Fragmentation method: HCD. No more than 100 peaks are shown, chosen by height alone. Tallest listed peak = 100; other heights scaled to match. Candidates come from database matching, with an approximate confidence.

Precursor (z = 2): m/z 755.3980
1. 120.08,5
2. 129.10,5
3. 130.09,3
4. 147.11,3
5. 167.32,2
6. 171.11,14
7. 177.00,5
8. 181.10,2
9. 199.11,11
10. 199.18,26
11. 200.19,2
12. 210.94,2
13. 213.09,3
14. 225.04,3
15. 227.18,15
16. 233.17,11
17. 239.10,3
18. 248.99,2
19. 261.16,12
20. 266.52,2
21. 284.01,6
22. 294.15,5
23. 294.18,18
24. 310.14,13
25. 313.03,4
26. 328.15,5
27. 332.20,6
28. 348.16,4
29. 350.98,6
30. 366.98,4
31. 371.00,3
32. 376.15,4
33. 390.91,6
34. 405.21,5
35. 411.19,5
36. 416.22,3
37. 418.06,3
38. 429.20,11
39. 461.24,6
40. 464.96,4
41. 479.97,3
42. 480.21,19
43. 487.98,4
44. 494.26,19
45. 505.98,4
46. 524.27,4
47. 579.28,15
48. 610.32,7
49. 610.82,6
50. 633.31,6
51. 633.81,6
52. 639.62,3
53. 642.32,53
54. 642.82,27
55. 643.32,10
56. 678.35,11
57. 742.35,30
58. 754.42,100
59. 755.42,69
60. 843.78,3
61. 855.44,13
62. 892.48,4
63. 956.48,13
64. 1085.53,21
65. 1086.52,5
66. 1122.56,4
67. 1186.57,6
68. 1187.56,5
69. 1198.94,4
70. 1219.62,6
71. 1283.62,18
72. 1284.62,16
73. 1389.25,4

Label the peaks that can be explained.
147.11 (y1 +K); 294.15 (y2 +M[Oxidation]); 480.21 (y4 +GE); 579.28 (y5 +V); 742.35 (y6 +Y); 855.44 (y7 +I); 956.48 (y8 +T); 1085.53 (y9 +E); 1186.57 (y10 +T); 1283.62 (y11 +P); 642.32 (y11^2+); 227.18 (b2 +IL); 129.10 (y1-H2O); 130.09 (y1-NH3); 678.35 (y6-CH4SO); 892.48 (y8-CH4SO); 1219.62 (y11-CH4SO); 610.32 (y11-CH4SO^2+); 633.31 (y11-H2O^2+); 199.18 (a2); 171.11 (internal-PT-CO); 181.10 (internal-PT-H2O); 199.11 (internal-PT); 310.14 (internal-PTE-H2O); 328.15 (internal-PTE); 429.20 (internal-PTET); 200.19 (a2 M+1); 610.82 (y11-CH4SO^2+ M+1); 633.81 (y11-H2O^2+ M+1); 642.82 (y11^2+ M+1); 643.32 (y11^2+ M+2); 1284.62 (y11 M+1)

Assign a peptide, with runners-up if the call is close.
ILPTETIYVGEM[Oxidation]K
Estimated confidence: high

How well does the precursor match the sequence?
We calculate m/z 755.3971, so the error is +1.2 ppm.

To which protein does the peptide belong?
MORN repeat-containing protein 5 (MORN5, Q5VZ52), residues 24 to 36.